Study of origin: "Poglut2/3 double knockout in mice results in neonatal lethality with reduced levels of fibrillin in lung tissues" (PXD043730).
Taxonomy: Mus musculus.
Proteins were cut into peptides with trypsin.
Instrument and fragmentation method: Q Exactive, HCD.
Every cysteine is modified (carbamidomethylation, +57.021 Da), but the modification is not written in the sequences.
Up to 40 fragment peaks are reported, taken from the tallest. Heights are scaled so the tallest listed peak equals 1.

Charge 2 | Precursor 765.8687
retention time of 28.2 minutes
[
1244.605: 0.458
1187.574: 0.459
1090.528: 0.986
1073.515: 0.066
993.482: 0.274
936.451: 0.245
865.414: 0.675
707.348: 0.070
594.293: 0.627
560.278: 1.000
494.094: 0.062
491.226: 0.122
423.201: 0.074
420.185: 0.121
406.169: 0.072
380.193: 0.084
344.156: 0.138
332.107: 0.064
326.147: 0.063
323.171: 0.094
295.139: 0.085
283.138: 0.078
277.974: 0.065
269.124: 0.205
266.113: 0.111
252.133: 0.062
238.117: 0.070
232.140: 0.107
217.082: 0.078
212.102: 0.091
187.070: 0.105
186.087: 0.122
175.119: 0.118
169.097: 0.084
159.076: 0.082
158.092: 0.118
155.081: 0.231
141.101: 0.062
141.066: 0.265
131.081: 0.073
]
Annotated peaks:
mz,ion
175.119,y1
232.140,y2
560.278,y6
707.348,y7
865.414,y9
936.451,y10
993.482,y11
1090.528,y12
1187.574,y13
594.293,y13 2+
1244.605,y14
159.076,b2
344.156,b4
158.092,y1-NH3
141.066,b2-H2O
269.124,b3-H2O
326.147,b4-H2O
423.201,b5-H2O
131.081,a2
155.081,internal GP
186.087,internal QG
252.133,internal GPP
283.138,internal QGP
323.171,internal PPGA
380.193,internal QGPP
Proposed sequence: GTQGPPGATGFP[+15.9949]GSAGR, 70%; other, 30%
Observed mass: 1529.723 Da